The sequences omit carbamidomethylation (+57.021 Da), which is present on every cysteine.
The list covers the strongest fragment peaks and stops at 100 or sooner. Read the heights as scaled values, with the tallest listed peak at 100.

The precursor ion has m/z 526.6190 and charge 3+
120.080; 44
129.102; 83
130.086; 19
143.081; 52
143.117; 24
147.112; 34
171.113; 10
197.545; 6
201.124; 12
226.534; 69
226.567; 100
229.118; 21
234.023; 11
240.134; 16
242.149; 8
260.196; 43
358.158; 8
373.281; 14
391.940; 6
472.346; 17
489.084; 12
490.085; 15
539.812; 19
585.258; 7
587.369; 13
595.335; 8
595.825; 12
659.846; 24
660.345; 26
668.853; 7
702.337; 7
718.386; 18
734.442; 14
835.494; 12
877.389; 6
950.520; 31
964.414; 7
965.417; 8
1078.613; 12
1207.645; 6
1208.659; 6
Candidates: {"VAAEEKDTFDVLLK": "99%"}
PTMs: none | Monoisotopic mass: 1576.8348 Da | Precursor error: +0.2 ppm | Backbone bonds with an ion: 12 of 13 | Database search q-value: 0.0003 | From protein: Large ribosomal subunit protein bL12 (rplL, A0ABX5QTP8) | Precursor neutral mass: 1576.835 Da | Order taken from the database: V1-A2
Matched peaks: [(147.112, "y1"), (260.196, "y2"), (373.281, "y3"), (472.346, "y4"), (587.369, "y5"), (734.442, "y6"), (835.494, "y7"), (950.520, "y8"), (1078.613, "y9"), (539.812, "y9 2+"), (1207.645, "y10"), (668.853, "y11 2+"), (171.113, "b2"), (242.149, "b3"), (129.102, "y1-H2O"), (130.086, "y1-NH3"), (595.825, "y10-NH3 2+"), (659.846, "y11-H2O 2+"), (660.345, "y11-NH3 2+"), (143.117, "a2"), (143.081, "internal AA"), (120.080, "Imm-F")]

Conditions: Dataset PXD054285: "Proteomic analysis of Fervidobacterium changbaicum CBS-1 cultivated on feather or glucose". The sample was obtained from Fervidobacterium changbaicum. The sample: strain: CBS-1; genome: CP026721. Protease: trypsin. Mass spectrometer: Orbitrap Exploris 480.